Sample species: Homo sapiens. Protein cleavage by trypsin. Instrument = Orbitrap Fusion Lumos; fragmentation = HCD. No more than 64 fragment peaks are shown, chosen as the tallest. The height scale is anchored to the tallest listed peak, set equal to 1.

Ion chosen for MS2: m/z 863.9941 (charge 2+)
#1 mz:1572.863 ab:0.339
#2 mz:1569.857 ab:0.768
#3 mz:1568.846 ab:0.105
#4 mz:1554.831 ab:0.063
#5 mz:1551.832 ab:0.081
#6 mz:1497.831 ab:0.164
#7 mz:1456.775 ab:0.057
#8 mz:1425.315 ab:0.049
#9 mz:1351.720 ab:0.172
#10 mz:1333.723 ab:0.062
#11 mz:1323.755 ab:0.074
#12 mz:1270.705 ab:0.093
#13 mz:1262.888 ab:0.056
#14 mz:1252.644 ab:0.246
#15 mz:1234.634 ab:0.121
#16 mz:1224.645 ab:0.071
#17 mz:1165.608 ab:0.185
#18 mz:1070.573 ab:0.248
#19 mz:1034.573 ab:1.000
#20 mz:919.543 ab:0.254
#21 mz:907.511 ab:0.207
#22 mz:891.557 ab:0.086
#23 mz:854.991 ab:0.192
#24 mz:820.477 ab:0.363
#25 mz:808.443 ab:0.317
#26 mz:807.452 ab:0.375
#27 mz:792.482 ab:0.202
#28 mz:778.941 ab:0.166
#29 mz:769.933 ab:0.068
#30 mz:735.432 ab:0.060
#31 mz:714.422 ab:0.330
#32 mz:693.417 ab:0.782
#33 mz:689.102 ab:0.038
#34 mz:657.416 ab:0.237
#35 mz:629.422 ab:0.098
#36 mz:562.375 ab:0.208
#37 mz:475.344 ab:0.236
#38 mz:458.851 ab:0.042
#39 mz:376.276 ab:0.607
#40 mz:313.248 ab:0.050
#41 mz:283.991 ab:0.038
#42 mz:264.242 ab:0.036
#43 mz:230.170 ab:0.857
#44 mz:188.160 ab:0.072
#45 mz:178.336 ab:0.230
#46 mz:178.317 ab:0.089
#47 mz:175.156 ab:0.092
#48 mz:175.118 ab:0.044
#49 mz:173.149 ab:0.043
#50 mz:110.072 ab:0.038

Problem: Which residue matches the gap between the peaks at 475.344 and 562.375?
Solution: Observed difference: 87.031. Matching residue: serine (S). Residue mass: 87.032.

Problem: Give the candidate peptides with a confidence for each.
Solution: IGEK[+229.1629]YVDMSVK[+229.1629] - 99%

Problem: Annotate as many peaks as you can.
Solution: 230.170 [whole tag] | 376.276 [y1] | 475.344 [y2] | 562.375 [y3] | 629.422 [a4] | 657.416 [b4] | 693.417 [y4] | 714.422 [y8++] | 769.933 [y9-H2O++] | 778.941 [y9++] | 792.482 [a5] | 807.452 [y10++] | 808.443 [y5] | 820.477 [b5] | 854.991 [prec-H2O++] | 907.511 [y6] | 919.543 [b6] | 1034.573 [b7] | 1070.573 [y7] | 1165.608 [b8] | 1224.645 [a9] | 1234.634 [b9-H2O] | 1252.644 [b9] | 1351.720 [b10]

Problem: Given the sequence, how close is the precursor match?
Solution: The calculated m/z equals 863.9943; accordingly, the error equals -0.3 ppm.

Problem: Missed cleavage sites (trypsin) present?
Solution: 1 missed, following K4.

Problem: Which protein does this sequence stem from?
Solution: ATP synthase peripheral stalk subunit OSCP, mitochondrial (ATP5PO, P48047), residues 189 to 199.